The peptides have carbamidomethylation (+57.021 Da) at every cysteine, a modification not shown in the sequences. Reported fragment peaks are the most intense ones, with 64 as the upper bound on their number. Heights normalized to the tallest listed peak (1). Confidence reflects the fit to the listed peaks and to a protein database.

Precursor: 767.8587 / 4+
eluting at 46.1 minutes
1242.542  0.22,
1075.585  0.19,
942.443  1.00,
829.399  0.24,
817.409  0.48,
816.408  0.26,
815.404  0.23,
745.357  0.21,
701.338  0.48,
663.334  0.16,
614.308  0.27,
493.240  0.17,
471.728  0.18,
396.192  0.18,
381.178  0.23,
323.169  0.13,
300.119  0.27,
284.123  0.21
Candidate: no confident match

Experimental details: Sample: Homo sapiens. Sample conditions: material: skin, inner arm (sun-protected). Proteolysis was carried out with trypsin. Spectra were acquired on LTQ Orbitrap Velos.